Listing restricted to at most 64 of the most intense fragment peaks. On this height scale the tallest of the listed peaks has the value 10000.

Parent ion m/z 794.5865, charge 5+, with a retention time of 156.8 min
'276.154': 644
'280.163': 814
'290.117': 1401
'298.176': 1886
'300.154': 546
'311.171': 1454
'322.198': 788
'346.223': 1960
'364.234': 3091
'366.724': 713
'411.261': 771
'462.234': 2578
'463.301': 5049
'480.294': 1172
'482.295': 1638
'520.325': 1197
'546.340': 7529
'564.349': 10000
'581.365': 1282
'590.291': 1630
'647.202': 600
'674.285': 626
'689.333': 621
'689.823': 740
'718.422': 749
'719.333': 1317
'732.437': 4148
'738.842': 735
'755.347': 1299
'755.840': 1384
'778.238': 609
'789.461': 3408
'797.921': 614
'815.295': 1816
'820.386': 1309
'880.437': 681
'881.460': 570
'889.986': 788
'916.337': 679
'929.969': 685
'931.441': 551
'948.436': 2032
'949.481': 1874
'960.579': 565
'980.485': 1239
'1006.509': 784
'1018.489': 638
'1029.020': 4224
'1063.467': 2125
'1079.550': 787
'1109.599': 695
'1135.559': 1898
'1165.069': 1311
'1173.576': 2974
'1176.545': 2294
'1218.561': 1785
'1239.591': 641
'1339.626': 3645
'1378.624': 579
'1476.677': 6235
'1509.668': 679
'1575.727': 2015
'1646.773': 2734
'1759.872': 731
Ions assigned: y2 (276.154), int(VTP-H2O) (280.163), int(GMT) (290.117), int(VTP) (298.176), int(TPT) (300.154), b6-H2O^2 (322.198), b3-H2O (346.223), b3 (364.234), b7^2 (366.724), int(IVTP) (411.261), y3 (462.234), b4 (463.301), int(PTVIA) (482.295), b5-H2O (546.340), b5 (564.349), int(PTVIAV) (581.365), y4 (590.291), b13^2 (689.823), y5 (719.333), b7 (732.437), y11^2 (738.842), b14^2 (755.347), b8 (789.461), y6 (820.386), y14^2 (880.437), y15^2 (929.969), b26^3 (931.441), y7 (948.436), b9 (949.481), y16^2 (980.485), b10 (1006.509), y17^2 (1029.020), y8 (1063.467), y18^2 (1079.550), b11 (1135.559), y20-NH3^2 (1165.069), y20^2 (1173.576), y9 (1176.545), y10 (1339.626), b13 (1378.624), y11 (1476.677), b14 (1509.668), y12 (1575.727), y13 (1646.773), y14 (1759.872)
Putative IDs:
1. HLIVTPAGC(cam)GEQN(deam)MIGMTPTVIAVHYLDQTEQWEK selected as M+1, probability 0.70
2. HLIVTPAGC(cam)GEQ(deam)NMIGMTPTVIAVHYLDQTEQWEK selected as M+1, probability 0.20

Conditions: Enzyme used for proteolysis: trypsin. Spectra were acquired on Q Exactive Plus.